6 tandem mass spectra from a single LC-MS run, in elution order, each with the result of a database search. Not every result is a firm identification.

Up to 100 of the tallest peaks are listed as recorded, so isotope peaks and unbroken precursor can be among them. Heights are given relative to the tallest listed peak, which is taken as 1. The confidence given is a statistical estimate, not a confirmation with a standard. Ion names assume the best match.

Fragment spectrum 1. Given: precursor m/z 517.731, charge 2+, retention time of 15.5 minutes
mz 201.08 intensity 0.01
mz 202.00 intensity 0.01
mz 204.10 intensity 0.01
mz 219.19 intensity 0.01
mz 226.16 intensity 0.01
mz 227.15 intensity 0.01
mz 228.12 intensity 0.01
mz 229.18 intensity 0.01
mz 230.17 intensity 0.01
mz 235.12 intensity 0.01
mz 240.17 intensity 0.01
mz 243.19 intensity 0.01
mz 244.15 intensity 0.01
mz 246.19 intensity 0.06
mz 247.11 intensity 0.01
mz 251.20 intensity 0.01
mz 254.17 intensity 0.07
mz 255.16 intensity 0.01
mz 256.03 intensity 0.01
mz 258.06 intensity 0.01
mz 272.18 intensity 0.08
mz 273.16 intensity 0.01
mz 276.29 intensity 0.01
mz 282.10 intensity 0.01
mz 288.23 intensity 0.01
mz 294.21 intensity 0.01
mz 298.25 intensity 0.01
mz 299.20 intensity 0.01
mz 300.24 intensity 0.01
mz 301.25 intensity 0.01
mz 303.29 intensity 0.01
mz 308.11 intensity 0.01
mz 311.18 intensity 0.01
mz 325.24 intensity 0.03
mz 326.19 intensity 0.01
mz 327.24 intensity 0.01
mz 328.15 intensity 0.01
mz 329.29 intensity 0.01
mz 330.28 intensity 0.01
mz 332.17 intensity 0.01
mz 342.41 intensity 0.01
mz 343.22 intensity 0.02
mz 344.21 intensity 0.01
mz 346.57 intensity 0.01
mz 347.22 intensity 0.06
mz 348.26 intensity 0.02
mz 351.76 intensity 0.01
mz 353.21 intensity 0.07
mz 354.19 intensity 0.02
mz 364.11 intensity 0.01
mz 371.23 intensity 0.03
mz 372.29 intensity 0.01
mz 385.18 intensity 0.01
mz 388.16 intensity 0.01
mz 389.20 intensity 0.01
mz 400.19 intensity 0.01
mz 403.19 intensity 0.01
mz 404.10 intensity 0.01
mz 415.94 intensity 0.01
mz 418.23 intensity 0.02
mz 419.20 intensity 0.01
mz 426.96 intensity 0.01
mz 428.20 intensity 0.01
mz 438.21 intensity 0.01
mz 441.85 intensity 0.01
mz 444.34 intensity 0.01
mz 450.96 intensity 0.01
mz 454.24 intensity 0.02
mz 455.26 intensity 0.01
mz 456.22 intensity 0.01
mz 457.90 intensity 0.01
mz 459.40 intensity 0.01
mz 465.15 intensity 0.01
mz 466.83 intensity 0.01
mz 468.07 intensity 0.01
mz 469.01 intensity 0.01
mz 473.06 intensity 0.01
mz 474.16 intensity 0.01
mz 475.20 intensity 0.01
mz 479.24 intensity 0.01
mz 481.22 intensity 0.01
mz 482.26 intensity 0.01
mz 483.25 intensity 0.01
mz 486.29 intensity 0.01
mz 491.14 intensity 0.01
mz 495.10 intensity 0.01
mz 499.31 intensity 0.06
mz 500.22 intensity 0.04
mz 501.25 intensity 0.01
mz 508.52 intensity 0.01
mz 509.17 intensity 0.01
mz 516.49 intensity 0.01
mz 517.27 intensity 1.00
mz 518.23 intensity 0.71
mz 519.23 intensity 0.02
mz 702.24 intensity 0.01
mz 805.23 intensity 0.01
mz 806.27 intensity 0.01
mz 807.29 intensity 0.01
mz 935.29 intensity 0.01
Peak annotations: no assignments
Candidate: unidentified

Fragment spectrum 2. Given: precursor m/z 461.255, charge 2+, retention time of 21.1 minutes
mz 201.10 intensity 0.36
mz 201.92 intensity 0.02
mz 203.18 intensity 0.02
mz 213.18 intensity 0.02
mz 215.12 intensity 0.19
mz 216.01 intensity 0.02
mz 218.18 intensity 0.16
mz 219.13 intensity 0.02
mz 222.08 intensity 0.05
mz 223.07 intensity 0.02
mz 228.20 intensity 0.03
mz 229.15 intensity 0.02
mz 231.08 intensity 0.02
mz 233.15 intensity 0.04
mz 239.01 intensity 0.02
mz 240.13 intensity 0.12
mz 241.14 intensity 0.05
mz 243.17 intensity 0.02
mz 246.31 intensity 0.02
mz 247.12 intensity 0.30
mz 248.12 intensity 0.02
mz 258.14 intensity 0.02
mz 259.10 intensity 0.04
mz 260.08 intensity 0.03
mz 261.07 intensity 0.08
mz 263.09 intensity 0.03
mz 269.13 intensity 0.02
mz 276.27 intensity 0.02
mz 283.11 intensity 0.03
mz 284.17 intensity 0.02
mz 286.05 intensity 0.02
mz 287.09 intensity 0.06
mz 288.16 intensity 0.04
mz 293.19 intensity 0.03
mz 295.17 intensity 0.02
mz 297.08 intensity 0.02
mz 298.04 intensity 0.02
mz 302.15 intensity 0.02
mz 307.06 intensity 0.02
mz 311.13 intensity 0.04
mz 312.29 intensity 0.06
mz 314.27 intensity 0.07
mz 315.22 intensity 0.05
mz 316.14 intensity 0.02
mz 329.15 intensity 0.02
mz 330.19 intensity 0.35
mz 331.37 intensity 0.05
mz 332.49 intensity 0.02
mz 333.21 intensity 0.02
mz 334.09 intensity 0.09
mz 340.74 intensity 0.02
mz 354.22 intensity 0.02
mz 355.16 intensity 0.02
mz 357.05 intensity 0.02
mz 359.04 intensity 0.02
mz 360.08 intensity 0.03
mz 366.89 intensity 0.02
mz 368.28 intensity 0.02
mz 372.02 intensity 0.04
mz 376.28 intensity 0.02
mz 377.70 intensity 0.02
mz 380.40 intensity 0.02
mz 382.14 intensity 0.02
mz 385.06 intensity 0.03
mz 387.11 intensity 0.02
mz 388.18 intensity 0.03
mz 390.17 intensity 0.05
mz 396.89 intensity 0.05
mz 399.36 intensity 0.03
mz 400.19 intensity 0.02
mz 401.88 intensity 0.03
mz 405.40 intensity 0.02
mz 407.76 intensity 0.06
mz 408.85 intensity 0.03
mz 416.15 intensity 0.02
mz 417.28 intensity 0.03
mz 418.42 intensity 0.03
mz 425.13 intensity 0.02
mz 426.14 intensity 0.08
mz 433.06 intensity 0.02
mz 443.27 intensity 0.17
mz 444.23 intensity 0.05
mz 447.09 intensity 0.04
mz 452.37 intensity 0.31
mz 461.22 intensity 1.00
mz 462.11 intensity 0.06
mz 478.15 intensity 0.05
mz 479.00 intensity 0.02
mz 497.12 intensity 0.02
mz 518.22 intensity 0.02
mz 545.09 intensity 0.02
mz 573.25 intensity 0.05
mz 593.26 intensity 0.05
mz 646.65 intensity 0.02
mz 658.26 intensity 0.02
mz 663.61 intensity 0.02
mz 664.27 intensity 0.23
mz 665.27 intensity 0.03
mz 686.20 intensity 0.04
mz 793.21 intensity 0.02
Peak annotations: parent-H2O 2+ 452.37 | y6 664.27 | y2 218.18 | b4-H2O 426.14 | y3-NH3 314.27 | b3-NH3 312.29 | y7 2+ 396.89 | b5-H2O 573.25 | y4 478.15 | y5 593.26 | b3-H2O 311.13 | y6 iso1 665.27 | b2 258.14 | y4 iso1 479.00 | b3 329.15
Candidate: EKADFIAK - 0.95
Backbone bonds with an ion: 5 of 7
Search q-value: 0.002

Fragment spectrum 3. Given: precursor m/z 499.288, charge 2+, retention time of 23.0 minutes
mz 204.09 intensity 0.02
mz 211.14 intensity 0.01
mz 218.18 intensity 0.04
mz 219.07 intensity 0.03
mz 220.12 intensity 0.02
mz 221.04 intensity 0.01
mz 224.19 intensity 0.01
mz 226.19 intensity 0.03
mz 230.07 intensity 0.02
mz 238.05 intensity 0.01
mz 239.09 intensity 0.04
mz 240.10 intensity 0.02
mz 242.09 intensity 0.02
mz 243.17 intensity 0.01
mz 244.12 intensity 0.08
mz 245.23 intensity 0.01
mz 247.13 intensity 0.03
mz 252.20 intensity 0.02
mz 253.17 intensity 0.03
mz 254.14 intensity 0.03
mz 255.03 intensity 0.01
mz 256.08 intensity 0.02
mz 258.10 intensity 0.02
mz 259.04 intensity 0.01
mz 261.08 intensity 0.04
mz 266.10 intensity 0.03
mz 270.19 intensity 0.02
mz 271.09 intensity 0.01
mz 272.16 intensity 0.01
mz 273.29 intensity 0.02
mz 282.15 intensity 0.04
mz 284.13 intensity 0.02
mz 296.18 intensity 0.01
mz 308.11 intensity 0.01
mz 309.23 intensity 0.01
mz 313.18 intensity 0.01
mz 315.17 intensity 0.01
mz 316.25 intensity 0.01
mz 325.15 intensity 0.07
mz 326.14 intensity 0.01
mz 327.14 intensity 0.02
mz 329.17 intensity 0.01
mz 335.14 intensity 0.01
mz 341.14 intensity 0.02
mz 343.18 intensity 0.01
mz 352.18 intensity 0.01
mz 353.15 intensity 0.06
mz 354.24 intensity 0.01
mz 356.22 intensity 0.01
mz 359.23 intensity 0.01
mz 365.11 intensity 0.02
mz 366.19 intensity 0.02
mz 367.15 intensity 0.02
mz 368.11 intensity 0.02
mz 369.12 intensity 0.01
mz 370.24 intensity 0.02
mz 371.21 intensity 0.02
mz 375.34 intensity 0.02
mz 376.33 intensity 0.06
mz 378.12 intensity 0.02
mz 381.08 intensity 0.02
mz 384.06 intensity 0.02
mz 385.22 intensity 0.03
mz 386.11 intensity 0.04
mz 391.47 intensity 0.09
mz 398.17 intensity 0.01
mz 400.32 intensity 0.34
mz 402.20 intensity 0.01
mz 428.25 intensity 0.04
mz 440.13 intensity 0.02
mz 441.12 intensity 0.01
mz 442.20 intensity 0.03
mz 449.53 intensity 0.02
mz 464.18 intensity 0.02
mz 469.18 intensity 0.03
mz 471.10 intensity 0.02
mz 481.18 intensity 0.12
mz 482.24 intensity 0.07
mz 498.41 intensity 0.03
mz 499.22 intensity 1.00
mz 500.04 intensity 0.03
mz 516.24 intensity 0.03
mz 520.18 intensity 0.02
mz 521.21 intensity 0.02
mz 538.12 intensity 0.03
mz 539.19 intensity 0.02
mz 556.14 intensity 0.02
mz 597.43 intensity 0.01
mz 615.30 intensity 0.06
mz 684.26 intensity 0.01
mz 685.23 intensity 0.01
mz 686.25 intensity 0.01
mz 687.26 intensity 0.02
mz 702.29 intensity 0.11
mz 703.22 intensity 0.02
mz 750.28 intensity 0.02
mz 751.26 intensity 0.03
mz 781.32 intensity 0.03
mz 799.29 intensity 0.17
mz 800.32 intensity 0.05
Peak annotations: y8 2+ 400.32 | y8 799.29 | y7 702.29 | y2 244.12 | y6 615.30 | y8 iso1 800.32 | y2-H2O 226.19 | y5 516.24 | y7 iso1 703.22 | y4 402.20 | b3 296.18
Candidate: VVPSVNGTPK - 0.95
Backbone bonds with an ion: 6 of 9
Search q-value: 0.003

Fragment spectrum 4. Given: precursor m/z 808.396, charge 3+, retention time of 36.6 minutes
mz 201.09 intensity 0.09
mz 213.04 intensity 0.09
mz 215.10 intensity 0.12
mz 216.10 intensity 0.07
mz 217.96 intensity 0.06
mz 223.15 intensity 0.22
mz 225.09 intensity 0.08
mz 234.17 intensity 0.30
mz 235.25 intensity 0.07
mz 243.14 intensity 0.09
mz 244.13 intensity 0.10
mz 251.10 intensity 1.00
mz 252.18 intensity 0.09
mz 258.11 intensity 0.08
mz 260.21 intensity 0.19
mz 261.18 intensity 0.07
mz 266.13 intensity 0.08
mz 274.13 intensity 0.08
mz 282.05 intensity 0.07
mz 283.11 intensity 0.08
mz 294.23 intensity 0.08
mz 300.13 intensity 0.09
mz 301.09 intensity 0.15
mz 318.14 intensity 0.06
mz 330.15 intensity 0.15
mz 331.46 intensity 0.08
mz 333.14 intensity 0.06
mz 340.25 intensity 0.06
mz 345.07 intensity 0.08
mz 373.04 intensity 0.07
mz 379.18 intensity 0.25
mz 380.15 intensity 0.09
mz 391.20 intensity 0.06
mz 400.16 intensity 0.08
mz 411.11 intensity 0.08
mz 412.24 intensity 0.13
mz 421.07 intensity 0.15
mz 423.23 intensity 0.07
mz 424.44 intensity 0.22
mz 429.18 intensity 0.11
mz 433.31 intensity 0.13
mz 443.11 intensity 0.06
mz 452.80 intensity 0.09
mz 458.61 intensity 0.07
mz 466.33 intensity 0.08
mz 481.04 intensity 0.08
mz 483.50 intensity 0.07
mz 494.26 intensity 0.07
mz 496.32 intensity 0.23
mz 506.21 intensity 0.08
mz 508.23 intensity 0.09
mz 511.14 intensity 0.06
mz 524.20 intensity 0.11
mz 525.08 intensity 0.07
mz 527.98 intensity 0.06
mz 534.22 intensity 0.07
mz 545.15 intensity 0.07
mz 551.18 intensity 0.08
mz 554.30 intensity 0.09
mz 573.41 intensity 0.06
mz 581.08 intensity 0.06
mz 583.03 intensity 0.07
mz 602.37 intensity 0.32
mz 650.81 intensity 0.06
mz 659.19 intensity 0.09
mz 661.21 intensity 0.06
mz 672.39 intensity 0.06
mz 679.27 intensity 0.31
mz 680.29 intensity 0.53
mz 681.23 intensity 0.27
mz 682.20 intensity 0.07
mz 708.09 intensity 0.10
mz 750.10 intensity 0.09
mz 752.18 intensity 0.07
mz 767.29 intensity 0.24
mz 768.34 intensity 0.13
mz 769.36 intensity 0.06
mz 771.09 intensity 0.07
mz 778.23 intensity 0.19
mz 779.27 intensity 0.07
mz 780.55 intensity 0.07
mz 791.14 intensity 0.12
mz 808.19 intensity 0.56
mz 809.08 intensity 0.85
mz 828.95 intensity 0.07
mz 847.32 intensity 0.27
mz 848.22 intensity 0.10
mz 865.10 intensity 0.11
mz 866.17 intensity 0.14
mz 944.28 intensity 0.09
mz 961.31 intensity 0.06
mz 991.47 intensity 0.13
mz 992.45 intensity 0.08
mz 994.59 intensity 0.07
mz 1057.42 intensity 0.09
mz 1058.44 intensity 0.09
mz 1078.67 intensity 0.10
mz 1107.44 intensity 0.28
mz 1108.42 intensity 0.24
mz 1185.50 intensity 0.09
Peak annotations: b2 251.10 | y5 680.29 | y10 2+ 602.37 | b6 679.27 | b10 1107.44 | b8-H2O 847.32 | y5 iso1 681.23 | b3 379.18 | b10 iso1 1108.42 | y6 767.29 | y8 2+ 496.32 | a2 223.15 | y2 260.21 | b8 2+ 433.31 | y6 iso1 768.34 | y8 991.47 | b8-H2O iso1 848.22 | y2-NH3 243.14 | b12 2+ or y11 2+ 659.19 | b10 2+ 554.30 | y10-H2O 1185.50 | y7 2+ 452.80 | b3 iso1 380.15 | y8 iso1 992.45 | b5 551.18 | b5-NH3 534.22 | b4 494.26 | b15 2+ 828.95 | y3 423.23 | b6-H2O 661.21 | b6 2+ 340.25
Candidate: LHQDGQVSIELPDSHSPC(cam)YIK - 0.95
Backbone bonds with an ion: 14 of 20
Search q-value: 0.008

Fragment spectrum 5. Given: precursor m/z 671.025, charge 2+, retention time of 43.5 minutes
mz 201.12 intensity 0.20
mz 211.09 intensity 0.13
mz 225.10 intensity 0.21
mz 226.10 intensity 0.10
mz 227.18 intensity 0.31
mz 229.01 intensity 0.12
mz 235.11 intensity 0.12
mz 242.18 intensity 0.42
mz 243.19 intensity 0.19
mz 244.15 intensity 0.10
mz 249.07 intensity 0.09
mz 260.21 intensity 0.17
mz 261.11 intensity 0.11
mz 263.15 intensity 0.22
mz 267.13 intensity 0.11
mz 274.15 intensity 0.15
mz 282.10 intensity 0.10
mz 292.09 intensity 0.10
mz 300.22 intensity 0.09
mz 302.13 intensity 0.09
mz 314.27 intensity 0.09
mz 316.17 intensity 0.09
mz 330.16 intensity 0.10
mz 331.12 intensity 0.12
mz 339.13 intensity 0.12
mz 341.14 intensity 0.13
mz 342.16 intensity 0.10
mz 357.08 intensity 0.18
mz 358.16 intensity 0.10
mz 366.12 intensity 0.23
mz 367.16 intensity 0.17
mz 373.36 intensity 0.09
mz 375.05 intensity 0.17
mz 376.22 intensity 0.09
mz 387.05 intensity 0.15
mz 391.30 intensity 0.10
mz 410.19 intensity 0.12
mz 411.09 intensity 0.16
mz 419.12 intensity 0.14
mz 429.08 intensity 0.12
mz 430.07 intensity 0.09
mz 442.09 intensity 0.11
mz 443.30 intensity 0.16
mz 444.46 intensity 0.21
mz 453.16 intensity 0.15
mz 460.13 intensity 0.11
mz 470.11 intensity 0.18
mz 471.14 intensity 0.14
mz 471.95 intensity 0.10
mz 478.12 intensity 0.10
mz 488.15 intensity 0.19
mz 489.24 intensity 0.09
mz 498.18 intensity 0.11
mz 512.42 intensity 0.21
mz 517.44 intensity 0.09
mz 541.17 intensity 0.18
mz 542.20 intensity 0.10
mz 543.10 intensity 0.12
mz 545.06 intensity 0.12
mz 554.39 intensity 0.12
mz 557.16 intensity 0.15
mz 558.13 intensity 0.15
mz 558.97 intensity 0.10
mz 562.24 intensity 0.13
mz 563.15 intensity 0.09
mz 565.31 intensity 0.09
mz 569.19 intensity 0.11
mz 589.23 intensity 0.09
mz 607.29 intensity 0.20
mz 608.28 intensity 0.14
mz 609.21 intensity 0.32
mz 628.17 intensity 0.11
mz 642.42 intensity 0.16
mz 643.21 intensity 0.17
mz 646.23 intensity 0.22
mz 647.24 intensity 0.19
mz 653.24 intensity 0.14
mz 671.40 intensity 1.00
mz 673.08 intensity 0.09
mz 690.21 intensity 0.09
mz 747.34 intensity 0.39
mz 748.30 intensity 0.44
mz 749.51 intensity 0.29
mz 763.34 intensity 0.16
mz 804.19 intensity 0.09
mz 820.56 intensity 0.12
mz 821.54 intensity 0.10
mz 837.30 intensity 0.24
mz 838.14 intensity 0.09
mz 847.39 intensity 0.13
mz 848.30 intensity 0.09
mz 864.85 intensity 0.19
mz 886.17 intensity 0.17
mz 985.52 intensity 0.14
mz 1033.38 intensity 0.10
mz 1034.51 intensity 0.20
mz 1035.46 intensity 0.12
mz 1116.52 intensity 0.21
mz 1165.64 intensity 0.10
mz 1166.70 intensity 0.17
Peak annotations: no assignments
Candidate: no confident match

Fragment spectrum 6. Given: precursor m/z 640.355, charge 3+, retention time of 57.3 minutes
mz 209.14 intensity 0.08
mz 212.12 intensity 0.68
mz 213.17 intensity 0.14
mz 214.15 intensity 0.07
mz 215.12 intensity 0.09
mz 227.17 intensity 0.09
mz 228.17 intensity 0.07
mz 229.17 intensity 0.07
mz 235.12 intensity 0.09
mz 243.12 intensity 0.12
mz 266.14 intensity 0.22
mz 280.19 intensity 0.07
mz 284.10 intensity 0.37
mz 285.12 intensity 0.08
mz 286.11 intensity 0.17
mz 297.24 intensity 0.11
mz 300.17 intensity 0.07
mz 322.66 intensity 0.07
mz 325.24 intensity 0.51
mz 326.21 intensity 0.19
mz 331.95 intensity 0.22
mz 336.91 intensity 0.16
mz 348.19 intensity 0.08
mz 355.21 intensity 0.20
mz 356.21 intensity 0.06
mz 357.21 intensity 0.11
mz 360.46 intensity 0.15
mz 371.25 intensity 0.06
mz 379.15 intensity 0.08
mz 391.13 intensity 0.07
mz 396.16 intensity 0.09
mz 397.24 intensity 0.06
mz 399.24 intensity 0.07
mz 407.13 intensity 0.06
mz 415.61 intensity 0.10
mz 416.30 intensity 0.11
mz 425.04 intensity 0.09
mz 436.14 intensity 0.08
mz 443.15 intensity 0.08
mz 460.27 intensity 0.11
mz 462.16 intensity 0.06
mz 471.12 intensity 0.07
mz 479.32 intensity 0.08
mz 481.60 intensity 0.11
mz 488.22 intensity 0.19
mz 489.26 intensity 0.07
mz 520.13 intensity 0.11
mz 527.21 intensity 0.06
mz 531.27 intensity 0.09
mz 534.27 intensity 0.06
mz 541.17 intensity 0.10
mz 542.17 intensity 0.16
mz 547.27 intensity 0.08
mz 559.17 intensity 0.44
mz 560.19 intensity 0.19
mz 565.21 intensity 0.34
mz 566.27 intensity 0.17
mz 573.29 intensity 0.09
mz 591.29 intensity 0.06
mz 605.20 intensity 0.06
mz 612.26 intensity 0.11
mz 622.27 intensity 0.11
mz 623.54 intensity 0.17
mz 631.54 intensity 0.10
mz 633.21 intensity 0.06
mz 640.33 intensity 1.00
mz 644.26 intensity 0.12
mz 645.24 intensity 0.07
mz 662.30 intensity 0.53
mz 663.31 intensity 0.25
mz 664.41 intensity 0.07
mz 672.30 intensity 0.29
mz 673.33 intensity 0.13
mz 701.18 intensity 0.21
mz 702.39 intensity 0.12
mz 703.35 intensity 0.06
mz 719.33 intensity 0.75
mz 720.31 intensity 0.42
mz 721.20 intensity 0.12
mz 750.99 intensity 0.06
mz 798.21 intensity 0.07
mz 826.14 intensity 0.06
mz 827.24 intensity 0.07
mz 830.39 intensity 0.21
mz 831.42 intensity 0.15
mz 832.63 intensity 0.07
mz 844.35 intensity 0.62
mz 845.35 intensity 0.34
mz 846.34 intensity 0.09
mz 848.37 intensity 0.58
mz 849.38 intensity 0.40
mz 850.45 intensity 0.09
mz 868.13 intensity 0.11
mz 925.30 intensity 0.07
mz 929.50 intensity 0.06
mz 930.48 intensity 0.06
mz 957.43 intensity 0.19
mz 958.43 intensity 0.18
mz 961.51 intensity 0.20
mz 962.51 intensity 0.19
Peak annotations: no assignments
Candidate: unidentified

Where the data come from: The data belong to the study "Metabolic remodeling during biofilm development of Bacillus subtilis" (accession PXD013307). The sample analysed here came from Bacillus subtilis subsp. subtilis NCIB 3610 = ATCC 6051 = DSM 10. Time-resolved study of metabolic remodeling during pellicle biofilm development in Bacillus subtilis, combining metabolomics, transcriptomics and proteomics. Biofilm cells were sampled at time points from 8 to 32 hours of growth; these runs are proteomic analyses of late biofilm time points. The sample: strain: NCIB 3610; material: pellicle biofilm cells; time: 28 h. The proteins underwent trypsin digestion. Frag. method: HCD. Fragment masses are of low resolution, good to about 0.5 m/z.